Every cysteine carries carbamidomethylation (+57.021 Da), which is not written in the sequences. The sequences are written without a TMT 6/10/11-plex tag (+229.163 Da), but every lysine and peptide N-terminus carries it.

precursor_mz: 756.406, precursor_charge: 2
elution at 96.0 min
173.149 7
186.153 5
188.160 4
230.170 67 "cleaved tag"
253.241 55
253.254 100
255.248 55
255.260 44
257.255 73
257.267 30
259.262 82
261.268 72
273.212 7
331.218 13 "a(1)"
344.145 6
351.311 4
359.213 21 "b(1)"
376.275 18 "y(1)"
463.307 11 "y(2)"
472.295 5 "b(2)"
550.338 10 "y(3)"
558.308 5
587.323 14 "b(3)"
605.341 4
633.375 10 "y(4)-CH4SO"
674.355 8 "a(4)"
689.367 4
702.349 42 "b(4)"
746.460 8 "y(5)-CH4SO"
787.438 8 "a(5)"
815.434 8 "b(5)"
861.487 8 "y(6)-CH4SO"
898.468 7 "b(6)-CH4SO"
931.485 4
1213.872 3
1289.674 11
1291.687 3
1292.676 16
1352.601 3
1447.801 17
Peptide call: ELDDLM(+15.99)SSK
Match probability: 0.99
Modifications: oxidation on M6; Calculated mass: 1510.7955 Da; Intensity explained: 30%; Backbone bonds with an ion: 8 of 8; Source protein: Myosin heavy chain (MGAL_10B062845, A0A8B6EPW8); Residues whose order the peaks leave open: none

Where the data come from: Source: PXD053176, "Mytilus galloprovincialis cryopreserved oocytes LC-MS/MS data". Sample species: Mytilus galloprovincialis. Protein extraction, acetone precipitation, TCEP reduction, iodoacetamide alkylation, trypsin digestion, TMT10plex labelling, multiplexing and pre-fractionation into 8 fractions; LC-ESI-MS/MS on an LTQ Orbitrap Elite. Sample details: material: oocytes; multiplexed conditions: seawater control, DMSO 1.5 M, ethylene glycol 1.5 M, each cryoprotectant with flash freezing or monitored slow freezing; fraction: 3. Digest: trypsin. Recorded on LTQ Orbitrap Elite.